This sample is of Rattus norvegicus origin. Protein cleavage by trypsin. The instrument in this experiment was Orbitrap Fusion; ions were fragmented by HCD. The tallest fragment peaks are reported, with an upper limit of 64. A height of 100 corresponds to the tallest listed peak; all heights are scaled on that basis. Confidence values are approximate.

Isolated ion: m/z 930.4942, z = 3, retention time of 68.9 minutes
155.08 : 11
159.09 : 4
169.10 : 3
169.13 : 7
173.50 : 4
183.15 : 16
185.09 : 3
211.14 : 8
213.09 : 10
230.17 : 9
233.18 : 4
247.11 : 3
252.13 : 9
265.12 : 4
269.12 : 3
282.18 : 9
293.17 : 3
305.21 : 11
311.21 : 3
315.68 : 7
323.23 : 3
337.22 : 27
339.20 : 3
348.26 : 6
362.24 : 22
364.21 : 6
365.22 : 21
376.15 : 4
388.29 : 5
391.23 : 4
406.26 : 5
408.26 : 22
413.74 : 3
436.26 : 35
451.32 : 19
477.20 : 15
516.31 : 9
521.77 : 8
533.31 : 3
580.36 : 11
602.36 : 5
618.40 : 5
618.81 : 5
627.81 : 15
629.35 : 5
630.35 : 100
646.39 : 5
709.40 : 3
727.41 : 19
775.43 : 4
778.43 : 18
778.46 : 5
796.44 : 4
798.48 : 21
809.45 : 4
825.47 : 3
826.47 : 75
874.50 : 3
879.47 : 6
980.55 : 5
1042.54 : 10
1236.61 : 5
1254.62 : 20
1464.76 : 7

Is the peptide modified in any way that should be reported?
Yes, the peptide carries a TMTpro tag on the N-terminus, oxidation on M17 and a TMTpro tag on K21.

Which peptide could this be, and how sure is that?
[TMTpro]-GPGNPVPGPLAPLPDYM[Oxidation]SEEK[TMTpro] (prob. 0.99)

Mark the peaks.
int(PG) (155.08), int(AP) (169.10), int(PL-CO) (183.15), int(PD-CO) (185.09), int(PL) (211.14), int(PD) (213.09), int(PGP) (252.13), int(PGN) (269.12), int(PLA) (282.18), whole tag (305.21), int(GPLA) (339.20), b1 (362.24), int(PGPL) (365.22), int(PDY) (376.15), int(PGPLA) (436.26), y1 (451.32), b3 (516.31), int(PGPLAP) (533.31), y2 (580.36), a4 (602.36), b4 (630.35), y3 (709.40), b5 (727.41), y4-H2O (778.43), y4 (796.44), a6 (798.48), b6-NH3 (809.45), b6 (826.47), y5-CH4SO (879.47), b8 (980.55), y6-CH4SO (1042.54), y8-CH4SO (1254.62), y10-CH4SO (1464.76)

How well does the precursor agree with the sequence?
The calculated m/z comes out at 930.4940, for an error of +0.2 ppm.